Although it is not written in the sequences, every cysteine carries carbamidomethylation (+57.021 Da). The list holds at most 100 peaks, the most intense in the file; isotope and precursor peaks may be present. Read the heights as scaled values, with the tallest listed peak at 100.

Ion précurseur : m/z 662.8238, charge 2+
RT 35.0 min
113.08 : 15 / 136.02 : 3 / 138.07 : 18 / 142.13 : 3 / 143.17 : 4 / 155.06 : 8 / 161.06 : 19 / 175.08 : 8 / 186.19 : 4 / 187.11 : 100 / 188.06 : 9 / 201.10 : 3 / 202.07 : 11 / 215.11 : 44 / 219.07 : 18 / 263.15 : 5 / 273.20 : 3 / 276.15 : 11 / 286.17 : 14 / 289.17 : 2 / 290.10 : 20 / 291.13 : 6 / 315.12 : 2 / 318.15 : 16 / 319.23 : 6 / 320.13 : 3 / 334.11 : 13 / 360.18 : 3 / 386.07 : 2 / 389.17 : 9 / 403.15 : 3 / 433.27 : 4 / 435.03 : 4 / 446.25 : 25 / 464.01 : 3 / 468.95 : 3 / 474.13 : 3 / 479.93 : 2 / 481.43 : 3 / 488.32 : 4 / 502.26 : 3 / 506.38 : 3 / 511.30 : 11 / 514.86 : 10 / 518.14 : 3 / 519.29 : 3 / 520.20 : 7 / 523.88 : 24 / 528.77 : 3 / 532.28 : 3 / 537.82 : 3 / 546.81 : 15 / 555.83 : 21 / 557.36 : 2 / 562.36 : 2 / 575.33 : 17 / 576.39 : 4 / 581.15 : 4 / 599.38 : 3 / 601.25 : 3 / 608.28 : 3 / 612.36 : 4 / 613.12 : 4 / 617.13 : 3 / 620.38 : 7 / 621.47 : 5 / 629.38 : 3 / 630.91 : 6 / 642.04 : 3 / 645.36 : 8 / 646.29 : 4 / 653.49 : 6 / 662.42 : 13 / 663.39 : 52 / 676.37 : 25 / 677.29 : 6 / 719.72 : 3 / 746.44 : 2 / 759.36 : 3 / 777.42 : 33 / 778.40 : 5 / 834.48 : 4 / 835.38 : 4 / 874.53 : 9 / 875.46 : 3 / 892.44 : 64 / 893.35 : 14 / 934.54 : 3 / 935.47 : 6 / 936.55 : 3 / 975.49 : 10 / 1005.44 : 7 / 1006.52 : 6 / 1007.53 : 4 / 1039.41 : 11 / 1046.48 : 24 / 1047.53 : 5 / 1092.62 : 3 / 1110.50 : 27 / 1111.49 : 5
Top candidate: TIAM[Oxidation]DTTEGLTR
Est. probability: 99%
Chemical formula: C53H93N15O22S | Monoisotopic mass: 1323.6340 Da | Matched intensity: 48% | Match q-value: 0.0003 | Source protein: ATP synthase subunit beta (atpD, A0A147J474) | Precursor neutral mass: 1323.633 Da
What each peak is:
y1: 175.08
a2: 187.11
b2: 215.11
y2: 276.15
b3: 286.17
y3 or y7^2: 389.17
b4: 433.27
y4: 446.25
y9-H2O^2: 511.30
y10-H2O^2: 546.81
y10^2: 555.83
y5-H2O: 557.36
y5: 575.33
y5+i: 576.39
y6: 676.37
y6+i: 677.29
y7-H2O: 759.36
y7: 777.42
y7+i: 778.40
y8: 892.44
y8+i: 893.35
y9: 1039.41
y10: 1110.50
y10+i: 1111.49

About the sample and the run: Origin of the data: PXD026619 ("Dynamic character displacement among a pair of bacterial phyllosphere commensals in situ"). Species in the dataset: Rhizobium sp. Leaf68 and Sphingomonas sp. Leaf257. Protease: trypsin. Instrument: Orbitrap Fusion (fragmentation by HCD). Fragments were measured at unit resolution, so match them within 0.5 m/z.